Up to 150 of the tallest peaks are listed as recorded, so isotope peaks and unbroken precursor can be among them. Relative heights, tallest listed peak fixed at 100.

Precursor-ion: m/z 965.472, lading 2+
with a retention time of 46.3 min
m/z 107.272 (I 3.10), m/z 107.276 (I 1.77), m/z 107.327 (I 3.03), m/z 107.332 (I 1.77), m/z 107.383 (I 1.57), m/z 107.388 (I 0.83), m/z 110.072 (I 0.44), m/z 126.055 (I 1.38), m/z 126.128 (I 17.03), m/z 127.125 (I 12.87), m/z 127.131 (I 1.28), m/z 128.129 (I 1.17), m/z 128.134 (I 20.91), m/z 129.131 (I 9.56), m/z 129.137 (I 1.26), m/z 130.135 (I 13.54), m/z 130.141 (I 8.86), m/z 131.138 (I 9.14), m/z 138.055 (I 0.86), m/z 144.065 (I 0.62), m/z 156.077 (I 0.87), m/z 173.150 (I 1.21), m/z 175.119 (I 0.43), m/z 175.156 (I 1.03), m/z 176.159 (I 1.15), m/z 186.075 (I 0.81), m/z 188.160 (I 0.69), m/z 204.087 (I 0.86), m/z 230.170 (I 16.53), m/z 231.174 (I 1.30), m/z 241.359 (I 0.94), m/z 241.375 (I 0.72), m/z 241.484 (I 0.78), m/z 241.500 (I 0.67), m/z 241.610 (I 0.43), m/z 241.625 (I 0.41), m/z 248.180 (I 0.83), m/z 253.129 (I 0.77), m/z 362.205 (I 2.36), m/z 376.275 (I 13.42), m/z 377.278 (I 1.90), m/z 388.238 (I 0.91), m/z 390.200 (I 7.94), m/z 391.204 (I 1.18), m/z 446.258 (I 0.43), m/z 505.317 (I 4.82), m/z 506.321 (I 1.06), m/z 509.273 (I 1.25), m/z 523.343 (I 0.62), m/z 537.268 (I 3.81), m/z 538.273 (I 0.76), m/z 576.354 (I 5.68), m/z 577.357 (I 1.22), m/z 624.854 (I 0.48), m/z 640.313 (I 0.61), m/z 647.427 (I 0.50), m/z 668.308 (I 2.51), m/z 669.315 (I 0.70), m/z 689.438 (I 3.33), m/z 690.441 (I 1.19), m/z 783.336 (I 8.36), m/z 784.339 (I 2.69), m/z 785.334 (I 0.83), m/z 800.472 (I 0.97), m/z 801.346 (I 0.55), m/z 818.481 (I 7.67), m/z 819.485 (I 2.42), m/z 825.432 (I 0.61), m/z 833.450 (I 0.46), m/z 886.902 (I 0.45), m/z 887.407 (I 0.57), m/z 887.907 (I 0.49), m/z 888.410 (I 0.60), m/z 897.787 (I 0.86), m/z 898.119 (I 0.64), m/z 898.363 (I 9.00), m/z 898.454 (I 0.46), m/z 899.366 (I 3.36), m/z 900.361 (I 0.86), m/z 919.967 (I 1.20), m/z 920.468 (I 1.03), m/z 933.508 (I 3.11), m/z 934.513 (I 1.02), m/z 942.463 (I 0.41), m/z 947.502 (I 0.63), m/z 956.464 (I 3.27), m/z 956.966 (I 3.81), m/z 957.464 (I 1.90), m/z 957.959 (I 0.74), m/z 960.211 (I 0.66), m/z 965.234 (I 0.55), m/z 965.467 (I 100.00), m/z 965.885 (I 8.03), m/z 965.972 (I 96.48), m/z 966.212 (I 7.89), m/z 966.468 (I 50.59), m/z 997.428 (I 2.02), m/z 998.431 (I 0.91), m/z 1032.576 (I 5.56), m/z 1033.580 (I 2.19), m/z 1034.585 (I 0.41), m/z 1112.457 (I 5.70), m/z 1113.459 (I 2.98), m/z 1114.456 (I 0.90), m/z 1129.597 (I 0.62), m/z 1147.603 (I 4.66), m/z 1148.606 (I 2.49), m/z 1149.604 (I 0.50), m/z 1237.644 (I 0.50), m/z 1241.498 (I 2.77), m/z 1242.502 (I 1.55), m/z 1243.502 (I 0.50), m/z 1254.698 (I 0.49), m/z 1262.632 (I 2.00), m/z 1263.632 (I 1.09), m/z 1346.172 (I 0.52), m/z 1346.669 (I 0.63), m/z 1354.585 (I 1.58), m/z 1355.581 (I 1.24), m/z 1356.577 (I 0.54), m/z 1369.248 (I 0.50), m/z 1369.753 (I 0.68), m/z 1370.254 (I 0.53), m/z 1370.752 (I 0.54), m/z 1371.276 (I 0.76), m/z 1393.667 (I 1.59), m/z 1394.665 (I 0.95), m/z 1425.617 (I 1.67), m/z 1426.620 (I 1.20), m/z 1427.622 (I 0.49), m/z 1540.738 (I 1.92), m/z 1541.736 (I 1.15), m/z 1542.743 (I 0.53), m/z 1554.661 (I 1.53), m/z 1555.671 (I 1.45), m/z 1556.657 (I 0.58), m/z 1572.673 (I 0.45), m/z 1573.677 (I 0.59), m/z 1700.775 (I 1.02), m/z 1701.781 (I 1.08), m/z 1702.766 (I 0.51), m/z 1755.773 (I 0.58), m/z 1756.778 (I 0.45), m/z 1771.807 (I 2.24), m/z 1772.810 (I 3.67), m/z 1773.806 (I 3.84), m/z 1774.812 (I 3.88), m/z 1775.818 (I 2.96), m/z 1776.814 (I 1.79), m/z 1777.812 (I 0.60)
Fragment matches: tag reporter at 126.128; tag reporter at 127.125; tag reporter at 127.131; tag reporter at 128.129; tag reporter at 128.134; tag reporter at 129.131; tag reporter at 129.137; tag reporter at 130.135; tag reporter at 130.141; tag reporter at 131.138; intact tag at 230.170; intact tag M+1 at 231.174; a1 at 362.205; y1 at 376.275; y1 M+1 at 377.278; b1 at 390.200; b1 M+1 at 391.204; y2 at 505.317; y2 M+1 at 506.321; a2 at 509.273; b2 at 537.268; b2 M+1 at 538.273; y3 at 576.354; y3 M+1 at 577.357; a3 at 640.313; b3 at 668.308; b3 M+1 at 669.315; y4 at 689.438; y4 M+1 at 690.441; b4 at 783.336; b4 M+1 at 784.339; y5-H2O at 800.472; y5 at 818.481; y5 M+1 at 819.485; b5 at 898.363; b5 M+1 at 899.366; y6 at 933.508; y6 M+1 at 934.513; prec-H2O++ at 956.464; prec-H2O++ M+1 at 956.966; prec-H2O++ M+2 at 957.464; prec-H2O++ M+3 at 957.959; prec++ at 965.467; prec++ M+1 at 965.972; prec++ M+2 at 966.468; b6 at 997.428; b6 M+1 at 998.431; y7 at 1032.576; y7 M+1 at 1033.580; y7 M+2 at 1034.585; b7 at 1112.457; b7 M+1 at 1113.459; b7 M+2 at 1114.456; y8-H2O at 1129.597; y8 at 1147.603; y8 M+1 at 1148.606; y8 M+2 at 1149.604; b8 at 1241.498; b8 M+1 at 1242.502; b8 M+2 at 1243.502; y9 at 1262.632; y9 M+1 at 1263.632; b9 at 1354.585; b9 M+1 at 1355.581; b9 M+2 at 1356.577; y10 at 1393.667; y10 M+1 at 1394.665; b10 at 1425.617; b10 M+1 at 1426.620; b10 M+2 at 1427.622; y11 at 1540.738; y11 M+1 at 1541.736; y11 M+2 at 1542.743; b11 at 1554.661; b11 M+1 at 1555.671
Assignment: [+229.1629]-C[+57.0215]FMDDVDELAEK[+229.1629] (very high)
Modifications: a TMT 6/10/11-plex tag on the N-terminus, carbamidomethylation on C1 and a TMT 6/10/11-plex tag on K12
Formula: C77[13C]8H134N16[15N]2O28S2
Calculated monoisotopic mass: 1928.9265 Da
Bond coverage: 11 of 11
Precursor neutral mass: 1928.929 Da

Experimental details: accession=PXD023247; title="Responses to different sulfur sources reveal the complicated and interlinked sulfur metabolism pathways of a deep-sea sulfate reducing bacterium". The sample under study is from Oceanidesulfovibrio marinus. Sample conditions: run type: fraction series; strain: CS1; material: cells. Protease for the digest: trypsin. Fragment spectra were generated by HCD and measured on Q Exactive Plus.